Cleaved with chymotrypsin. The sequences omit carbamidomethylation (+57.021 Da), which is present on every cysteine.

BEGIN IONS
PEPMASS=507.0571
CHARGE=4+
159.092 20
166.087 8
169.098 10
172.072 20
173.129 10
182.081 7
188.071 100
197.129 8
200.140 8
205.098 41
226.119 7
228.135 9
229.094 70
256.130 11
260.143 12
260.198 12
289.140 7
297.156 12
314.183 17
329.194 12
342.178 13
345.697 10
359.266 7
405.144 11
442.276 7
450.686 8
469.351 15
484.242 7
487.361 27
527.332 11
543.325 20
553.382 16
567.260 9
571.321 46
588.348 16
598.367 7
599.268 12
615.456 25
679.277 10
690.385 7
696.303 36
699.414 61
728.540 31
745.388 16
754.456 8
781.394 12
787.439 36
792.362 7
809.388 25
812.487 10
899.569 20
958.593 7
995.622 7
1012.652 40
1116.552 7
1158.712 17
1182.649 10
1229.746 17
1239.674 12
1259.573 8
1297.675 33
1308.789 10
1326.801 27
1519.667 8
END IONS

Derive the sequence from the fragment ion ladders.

The uncharged mass of the precursor at m/z 507.0571 (4+) is 2024.199 Da.

y-ion series, C-terminus onward, starting at 19.018 (water plus a proton):
y2 260.198: +241.180 = a gap consistent with K + L/I
y3 359.266: +99.068 = V
y4 487.361: +128.095 = K
y5 615.456: +128.095 = K
y6 728.540: +113.084 = L/I
y8 958.593: +230.053 = a mass that would fit D + D
y10 1158.712: +200.119 = a gap consistent with L/I + S, or T + V
y11 1229.746: +71.034 = A
y12 1326.801: +97.055 = P
MH+ - last y ion: 698.41 = a stretch that the mass alone does not identify

b series | from N-terminus | start H+ (1.007):
b? 329.194: +328.187 = a stretch that the mass alone does not identify
b? 442.276: +113.082 = L/I
b? 571.321: +129.045 = E
b? 699.414: +128.093 = K
b? 1182.649: +483.235 = a stretch that the mass alone does not identify
b? 1297.675: +115.026 = D

From b 1182.649, y 958.593 and the neutral mass: 115.03 = D

Together the steps give <gap 328.187>LEKPA<gap 200.119>DDLKKV<gap 241.180>, with each open stretch written as its mass. Each L may be isoleucine.

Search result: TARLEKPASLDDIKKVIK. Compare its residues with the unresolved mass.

328.187 Da is TAR, whose residues add up to 328.186.
200.119 Da is SL, whose residues add up to 200.116.
241.180 Da is IK, whose residues add up to 241.179.
Its calculated mass is 2024.199 Da, and the precursor gives 2024.199.

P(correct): 99%
Assigned peaks: 260.198: y2 +IK, 359.266: y3 +V, 487.361: y4 +K, 615.456: y5 +K, 728.540: y6 +I, 958.593: y8 +DD, 1158.712: y10 +SL, 1229.746: y11 +A, 1326.801: y12 +P, 329.194: b3 +TAR, 442.276: b4 +L, 571.321: b5 +E, 699.414: b6 +K, 1182.649: b11, 1297.675: b12 +D, 469.351: y4-H2O, 527.332: y9-H2O^2+, 1308.789: y12-H2O, 543.325: a5, 256.130: internal PAS, 484.242: internal PASLD, 599.268: internal PASLDD